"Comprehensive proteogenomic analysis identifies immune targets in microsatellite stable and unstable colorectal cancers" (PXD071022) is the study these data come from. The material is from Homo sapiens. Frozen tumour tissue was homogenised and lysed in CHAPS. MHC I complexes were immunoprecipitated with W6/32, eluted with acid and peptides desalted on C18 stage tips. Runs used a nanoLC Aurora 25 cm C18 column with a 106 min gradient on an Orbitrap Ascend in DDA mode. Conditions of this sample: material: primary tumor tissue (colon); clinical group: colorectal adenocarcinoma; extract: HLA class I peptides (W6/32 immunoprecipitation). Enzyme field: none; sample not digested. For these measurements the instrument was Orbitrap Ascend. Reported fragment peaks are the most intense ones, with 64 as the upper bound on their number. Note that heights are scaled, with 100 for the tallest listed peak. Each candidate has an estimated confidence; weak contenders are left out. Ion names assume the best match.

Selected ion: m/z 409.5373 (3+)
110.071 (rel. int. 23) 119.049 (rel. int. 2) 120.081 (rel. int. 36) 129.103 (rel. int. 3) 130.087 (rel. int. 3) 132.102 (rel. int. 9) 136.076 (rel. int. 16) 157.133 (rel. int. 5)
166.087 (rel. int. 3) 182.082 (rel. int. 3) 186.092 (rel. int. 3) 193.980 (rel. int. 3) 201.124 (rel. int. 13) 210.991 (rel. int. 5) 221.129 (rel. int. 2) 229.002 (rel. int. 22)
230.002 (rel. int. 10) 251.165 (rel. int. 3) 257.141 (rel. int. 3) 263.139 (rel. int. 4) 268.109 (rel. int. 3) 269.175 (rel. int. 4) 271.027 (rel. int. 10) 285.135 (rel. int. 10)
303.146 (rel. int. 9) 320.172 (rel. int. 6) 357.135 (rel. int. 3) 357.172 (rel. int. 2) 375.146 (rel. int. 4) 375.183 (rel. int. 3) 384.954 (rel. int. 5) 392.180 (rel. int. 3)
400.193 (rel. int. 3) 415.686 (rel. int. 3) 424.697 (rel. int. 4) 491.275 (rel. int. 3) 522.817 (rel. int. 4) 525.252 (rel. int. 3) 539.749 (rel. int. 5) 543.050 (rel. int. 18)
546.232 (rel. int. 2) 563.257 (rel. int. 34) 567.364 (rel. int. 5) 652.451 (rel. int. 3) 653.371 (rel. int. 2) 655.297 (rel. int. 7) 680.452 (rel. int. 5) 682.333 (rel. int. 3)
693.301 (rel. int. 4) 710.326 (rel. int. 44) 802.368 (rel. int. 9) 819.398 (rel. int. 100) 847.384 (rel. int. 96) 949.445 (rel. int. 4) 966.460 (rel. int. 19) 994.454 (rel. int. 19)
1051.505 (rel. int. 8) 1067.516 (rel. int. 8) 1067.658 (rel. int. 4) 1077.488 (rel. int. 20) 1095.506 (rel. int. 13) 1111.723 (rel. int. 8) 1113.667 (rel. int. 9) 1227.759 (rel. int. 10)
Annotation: 110.071 -> imm(H) | 120.081 -> imm(F) | 132.102 -> y1 | 136.076 -> imm(Y) | 257.141 -> int FH-CO | 285.135 -> int FH | 303.146 -> b2-NH3 | 320.172 -> b2 | 400.193 -> int RQD | 415.686 -> b6-NH3²⁺ | 546.232 -> b4-NH3 | 563.257 -> b4 | 682.333 -> a5 | 693.301 -> b5-NH3 | 710.326 -> b5 | 847.384 -> b6 | 966.460 -> a7 | 994.454 -> b7 | 1077.488 -> b8-H2O | 1095.506 -> b8
Peptide: YRQDFHFTL (confidence 99%)
Molecular formula: C58H79N15O15 | Mass error: +1.7 ppm | Organism: Homo sapiens | Measured neutral mass: 1225.590 Da